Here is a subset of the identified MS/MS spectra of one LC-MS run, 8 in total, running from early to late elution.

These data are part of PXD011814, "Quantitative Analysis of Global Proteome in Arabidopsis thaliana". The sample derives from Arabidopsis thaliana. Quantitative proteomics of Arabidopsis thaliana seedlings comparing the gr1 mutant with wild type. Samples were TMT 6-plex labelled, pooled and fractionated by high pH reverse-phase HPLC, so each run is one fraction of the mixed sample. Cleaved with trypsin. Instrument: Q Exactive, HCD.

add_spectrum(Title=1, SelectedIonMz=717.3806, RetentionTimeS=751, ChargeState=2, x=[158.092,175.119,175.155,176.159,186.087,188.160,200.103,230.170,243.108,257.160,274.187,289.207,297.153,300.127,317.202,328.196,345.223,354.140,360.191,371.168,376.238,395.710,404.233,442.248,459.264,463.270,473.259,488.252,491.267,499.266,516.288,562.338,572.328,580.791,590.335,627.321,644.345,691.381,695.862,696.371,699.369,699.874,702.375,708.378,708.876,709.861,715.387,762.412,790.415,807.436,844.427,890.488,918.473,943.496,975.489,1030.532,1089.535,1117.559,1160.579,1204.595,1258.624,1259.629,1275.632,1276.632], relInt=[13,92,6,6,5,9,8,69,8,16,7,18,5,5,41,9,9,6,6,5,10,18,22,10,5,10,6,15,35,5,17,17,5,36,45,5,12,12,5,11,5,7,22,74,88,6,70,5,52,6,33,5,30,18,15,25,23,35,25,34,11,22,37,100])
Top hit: [TMT6plex]-SSSVEAQGNAVR
Confidence in the match: very strong
PTMs: a TMT 6/10/11-plex tag on the N-terminus
Theoretical neutral mass: 1432.7473 Da
Precursor mass error: -0.5 ppm
Explained intensity: 72%
Observed mass: 1432.747 Da
Ion assignments: 158.09 is y1-NH3, 175.12 is y1, 186.09 is QG internal, 200.10 is AQ internal, 230.17 is cleaved tag, 243.11 is GNA internal, 257.16 is y2-NH3, 274.19 is y2, 289.21 is a1, 317.20 is b1, 328.20 is y3-NH3, 345.22 is y3, 371.17 is AQGN internal, 376.24 is a2, 404.23 is b2, 459.26 is y4, 463.27 is a3, 473.26 is b3-H2O, 491.27 is b3, 499.27 is y5-NH3, 516.29 is y5, 562.34 is a4, 572.33 is b4-H2O, 590.34 is b4, 627.32 is y6-NH3, 644.35 is y6, 708.38 is precursor-H2O++, 708.88 is precursor-NH3++, 715.39 is y7, 790.42 is b6, 844.43 is y8, 918.47 is b7, 943.50 is y9, 975.49 is b8, 1030.53 is y10, 1089.54 is b9, 1117.56 is y11, 1160.58 is b10, 1259.63 is b11

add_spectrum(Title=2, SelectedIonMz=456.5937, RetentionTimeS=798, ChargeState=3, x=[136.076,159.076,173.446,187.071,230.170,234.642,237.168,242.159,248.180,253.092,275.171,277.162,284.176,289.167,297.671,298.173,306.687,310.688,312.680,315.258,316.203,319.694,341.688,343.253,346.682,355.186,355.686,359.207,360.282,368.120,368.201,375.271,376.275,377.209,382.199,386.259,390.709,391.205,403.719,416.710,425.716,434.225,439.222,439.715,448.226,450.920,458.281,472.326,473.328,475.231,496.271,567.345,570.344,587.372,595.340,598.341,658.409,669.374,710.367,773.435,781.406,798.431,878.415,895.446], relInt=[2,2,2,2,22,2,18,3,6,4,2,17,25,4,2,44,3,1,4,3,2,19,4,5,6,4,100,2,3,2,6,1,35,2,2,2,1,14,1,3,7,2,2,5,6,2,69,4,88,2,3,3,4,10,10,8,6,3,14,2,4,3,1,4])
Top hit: [TMT6plex]-IDHDANPK[TMT6plex]
Confidence in the match: very strong
PTMs: a TMT 6/10/11-plex tag on the N-terminus and a TMT 6/10/11-plex tag on K8
Theoretical neutral mass: 1366.7611 Da
Precursor mass error: -1.3 ppm
Explained intensity: 76%
Observed mass: 1366.759 Da
Ion assignments: 159.08 is DA-CO internal, 187.07 is DA internal, 230.17 is cleaved tag, 237.17 is y2++, 253.09 is DH internal, 289.17 is b3-H2O++, 298.17 is b3++, 315.26 is a1, 343.25 is b1, 346.68 is b4-H2O++, 355.69 is b4++, 368.12 is DHD internal, 376.28 is y1, 382.20 is b5-H2O++, 391.21 is b5++, 439.22 is b6-H2O++, 439.72 is b6-NH3++, 448.23 is b6++, 450.92 is precursor-NH3+++, 458.28 is b2, 473.33 is y2, 567.35 is a3, 570.34 is y3-NH3, 587.37 is y3, 595.34 is b3, 658.41 is y4, 710.37 is b4, 773.44 is y5, 781.41 is b5, 878.42 is b6-NH3, 895.45 is b6

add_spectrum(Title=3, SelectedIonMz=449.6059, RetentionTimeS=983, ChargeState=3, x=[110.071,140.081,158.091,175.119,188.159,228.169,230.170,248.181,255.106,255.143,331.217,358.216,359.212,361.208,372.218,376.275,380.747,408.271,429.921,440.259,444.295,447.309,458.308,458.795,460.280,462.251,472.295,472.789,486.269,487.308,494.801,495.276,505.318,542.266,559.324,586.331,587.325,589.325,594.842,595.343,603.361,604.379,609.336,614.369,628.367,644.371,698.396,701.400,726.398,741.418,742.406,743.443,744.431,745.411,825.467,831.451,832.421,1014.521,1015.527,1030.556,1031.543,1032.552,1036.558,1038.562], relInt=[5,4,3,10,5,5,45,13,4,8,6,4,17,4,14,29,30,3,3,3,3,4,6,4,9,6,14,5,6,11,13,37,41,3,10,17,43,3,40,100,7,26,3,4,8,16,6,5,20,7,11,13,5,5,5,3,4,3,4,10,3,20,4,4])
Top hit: [TMT6plex]-ELDRVEK[TMT6plex]
Confidence in the match: very strong
PTMs: a TMT 6/10/11-plex tag on the N-terminus and a TMT 6/10/11-plex tag on K7
Theoretical neutral mass: 1345.7971 Da
Precursor mass error: -0.9 ppm
Explained intensity: 42%
Observed mass: 1345.796 Da
Ion assignments: 230.17 is cleaved tag, 331.22 is a1, 359.21 is b1, 372.22 is b4++, 376.28 is y1, 380.75 is y4++, 444.30 is a2, 472.30 is b2, 486.27 is b6++, 487.31 is y2-H2O, 494.80 is y6++, 505.32 is y2, 559.32 is a3, 587.33 is b3, 604.38 is y3, 726.40 is b4-NH3, 825.47 is b5-NH3

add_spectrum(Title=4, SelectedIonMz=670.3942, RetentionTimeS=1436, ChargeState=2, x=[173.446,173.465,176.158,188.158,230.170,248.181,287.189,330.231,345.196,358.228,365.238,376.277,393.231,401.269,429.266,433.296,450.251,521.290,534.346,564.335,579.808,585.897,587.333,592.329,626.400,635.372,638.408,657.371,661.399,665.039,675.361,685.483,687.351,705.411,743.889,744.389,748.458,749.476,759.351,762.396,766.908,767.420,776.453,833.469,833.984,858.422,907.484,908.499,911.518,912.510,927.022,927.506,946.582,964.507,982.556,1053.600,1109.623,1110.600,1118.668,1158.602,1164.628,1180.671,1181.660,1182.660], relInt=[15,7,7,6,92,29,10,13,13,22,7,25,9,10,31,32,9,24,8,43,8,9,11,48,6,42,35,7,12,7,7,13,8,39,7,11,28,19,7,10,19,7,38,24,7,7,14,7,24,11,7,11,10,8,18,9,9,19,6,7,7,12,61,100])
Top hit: [TMT6plex]-GAAYLAMGK[TMT6plex]
Confidence in the match: very strong
PTMs: a TMT 6/10/11-plex tag on the N-terminus and a TMT 6/10/11-plex tag on K9
Theoretical neutral mass: 1338.7735 Da
Precursor mass error: +0.2 ppm
Explained intensity: 47%
Observed mass: 1338.774 Da
Ion assignments: 230.17 is cleaved tag, 287.19 is b1, 330.23 is a2, 358.23 is b2, 376.28 is y1, 401.27 is a3, 429.27 is b3, 433.30 is y2, 564.34 is y3, 592.33 is b4, 635.37 is y4, 661.40 is precursor-H2O++, 705.41 is b5, 748.46 is y5, 776.45 is b6, 907.48 is b7, 911.52 is y6, 964.51 is b8, 982.56 is y7, 1053.60 is y8

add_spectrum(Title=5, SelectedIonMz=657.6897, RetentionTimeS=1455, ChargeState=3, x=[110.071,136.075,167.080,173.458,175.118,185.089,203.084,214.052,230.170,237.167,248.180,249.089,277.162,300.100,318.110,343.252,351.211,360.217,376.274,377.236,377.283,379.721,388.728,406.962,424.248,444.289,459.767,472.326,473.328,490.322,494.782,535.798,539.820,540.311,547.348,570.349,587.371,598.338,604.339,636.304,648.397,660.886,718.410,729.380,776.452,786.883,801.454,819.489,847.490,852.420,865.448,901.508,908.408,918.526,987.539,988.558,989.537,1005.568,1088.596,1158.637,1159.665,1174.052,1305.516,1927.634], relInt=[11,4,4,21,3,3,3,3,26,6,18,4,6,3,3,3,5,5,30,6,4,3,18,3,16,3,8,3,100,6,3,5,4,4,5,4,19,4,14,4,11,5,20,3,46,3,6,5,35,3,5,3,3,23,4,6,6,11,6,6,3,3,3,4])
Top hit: [TMT6plex]-FIGTAGAASTM[Oxidation]MNPK[TMT6plex]
Confidence in the match: strong
PTMs: a TMT 6/10/11-plex tag on the N-terminus, oxidation on M11 and a TMT 6/10/11-plex tag on K15
Theoretical neutral mass: 1970.0371 Da
Precursor mass error: +5.2 ppm
Explained intensity: 61%
Observed mass: 1970.047 Da
Ion assignments: 230.17 is cleaved tag, 237.17 is y2++, 249.09 is TM[Oxidation] internal, 376.27 is y1, 377.24 is b1, 473.33 is y2, 490.32 is b2, 547.35 is b3, 570.35 is y3-NH3, 587.37 is y3, 648.40 is b4, 718.41 is y4, 776.45 is b6, 801.45 is y5-CH4SO, 819.49 is a7, 847.49 is b7, 865.45 is y5, 918.53 is b8, 987.54 is b9-H2O, 1005.57 is b9, 1088.60 is b10-H2O

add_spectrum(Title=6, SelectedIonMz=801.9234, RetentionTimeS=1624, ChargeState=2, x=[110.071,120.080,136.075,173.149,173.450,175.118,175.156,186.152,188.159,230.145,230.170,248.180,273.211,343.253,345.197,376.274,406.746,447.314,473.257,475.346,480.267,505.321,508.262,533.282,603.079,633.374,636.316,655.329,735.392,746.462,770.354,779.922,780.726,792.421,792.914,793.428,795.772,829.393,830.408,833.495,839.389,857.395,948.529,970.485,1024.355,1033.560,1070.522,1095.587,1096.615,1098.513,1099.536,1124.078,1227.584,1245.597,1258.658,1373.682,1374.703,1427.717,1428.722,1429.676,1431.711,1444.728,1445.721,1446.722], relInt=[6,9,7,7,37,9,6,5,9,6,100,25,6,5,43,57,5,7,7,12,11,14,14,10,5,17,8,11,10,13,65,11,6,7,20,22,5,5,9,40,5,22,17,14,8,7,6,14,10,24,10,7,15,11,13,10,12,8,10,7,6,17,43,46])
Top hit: [TMT6plex]-DYFDSLQEK[TMT6plex]
Confidence in the match: very strong
PTMs: a TMT 6/10/11-plex tag on the N-terminus and a TMT 6/10/11-plex tag on K9
Theoretical neutral mass: 1601.8343 Da
Precursor mass error: -1.3 ppm
Explained intensity: 54%
Observed mass: 1601.832 Da
Ion assignments: 120.08 is Imm-F, 136.08 is Imm-Y, 230.17 is cleaved tag, 345.20 is b1, 376.27 is y1, 480.27 is a2, 505.32 is y2, 508.26 is b2, 633.37 is y3, 655.33 is b3, 746.46 is y4, 770.35 is b4, 792.91 is precursor-H2O++, 829.39 is a5, 833.50 is y5, 839.39 is b5-H2O, 857.40 is b5, 948.53 is y6, 970.49 is b6, 1095.59 is y7, 1098.51 is b7, 1227.58 is b8, 1258.66 is y8

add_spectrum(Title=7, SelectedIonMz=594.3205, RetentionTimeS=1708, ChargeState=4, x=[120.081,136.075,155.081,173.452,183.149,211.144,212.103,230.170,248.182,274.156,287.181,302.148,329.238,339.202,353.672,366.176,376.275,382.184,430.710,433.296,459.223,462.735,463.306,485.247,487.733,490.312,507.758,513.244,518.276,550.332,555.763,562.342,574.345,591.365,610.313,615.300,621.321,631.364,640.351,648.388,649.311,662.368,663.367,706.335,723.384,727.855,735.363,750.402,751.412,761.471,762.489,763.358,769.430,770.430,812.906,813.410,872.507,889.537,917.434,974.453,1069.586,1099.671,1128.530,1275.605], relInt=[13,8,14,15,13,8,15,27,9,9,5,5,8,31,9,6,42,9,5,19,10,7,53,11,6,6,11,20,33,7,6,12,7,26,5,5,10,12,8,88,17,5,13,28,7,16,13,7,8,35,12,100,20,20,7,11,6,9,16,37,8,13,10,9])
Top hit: [TMT6plex]-SSGGMGGPGGPGFPLQIGQSK[TMT6plex]
Confidence in the match: very strong
PTMs: a TMT 6/10/11-plex tag on the N-terminus and a TMT 6/10/11-plex tag on K21
Theoretical neutral mass: 2373.2517 Da
Precursor mass error: +0.5 ppm
Explained intensity: 69%
Observed mass: 2373.253 Da
Ion assignments: 120.08 is Imm-F, 155.08 is GP internal, 183.15 is PL-CO internal, 211.14 is PL internal, 212.10 is GGP internal, 230.17 is cleaved tag, 287.18 is y3-H2O++, 302.15 is PGF internal, 339.20 is PLQ internal, 366.18 is PGGPG internal, 376.28 is y1, 463.31 is y2, 513.24 is PGGPGF internal, 518.28 is b4, 550.33 is y8++, 574.35 is y3-NH3, 591.37 is y3, 621.32 is a5, 631.36 is y4-NH3, 648.39 is y4, 649.31 is b5, 706.34 is b6, 735.36 is a7, 761.47 is y5, 763.36 is b7, 872.51 is y6-NH3, 917.43 is b9, 974.45 is b10, 1099.67 is y8, 1128.53 is b12, 1275.61 is b13

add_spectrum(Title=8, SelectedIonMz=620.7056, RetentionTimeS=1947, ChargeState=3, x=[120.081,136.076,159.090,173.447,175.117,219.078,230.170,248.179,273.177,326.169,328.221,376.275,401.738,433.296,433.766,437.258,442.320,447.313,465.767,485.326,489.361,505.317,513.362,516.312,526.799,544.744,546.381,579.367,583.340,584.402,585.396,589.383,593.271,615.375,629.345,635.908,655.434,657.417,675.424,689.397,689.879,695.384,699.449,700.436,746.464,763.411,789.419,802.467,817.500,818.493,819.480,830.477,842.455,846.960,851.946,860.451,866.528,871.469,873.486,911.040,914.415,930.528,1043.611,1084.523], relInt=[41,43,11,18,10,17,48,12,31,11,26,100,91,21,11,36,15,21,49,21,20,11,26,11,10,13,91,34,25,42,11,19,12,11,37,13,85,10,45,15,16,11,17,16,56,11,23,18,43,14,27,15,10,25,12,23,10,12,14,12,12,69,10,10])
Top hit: [TMT6plex]-LAAVAM[Oxidation]AGLAAEGLK[TMT6plex]
Confidence in the match: very strong
PTMs: a TMT 6/10/11-plex tag on the N-terminus, oxidation on M6 and a TMT 6/10/11-plex tag on K15
Theoretical neutral mass: 1859.0956 Da
Precursor mass error: -0.3 ppm
Explained intensity: 40%
Observed mass: 1859.095 Da
Ion assignments: 230.17 is cleaved tag, 376.28 is y1, 485.33 is b3, 489.36 is y2, 546.38 is y3, 584.40 is b4, 655.43 is b5, 657.42 is y4-H2O, 675.42 is y4, 746.46 is y5, 802.47 is b6, 817.50 is y6, 866.53 is b8-CH4SO, 930.53 is b8, 1043.61 is b9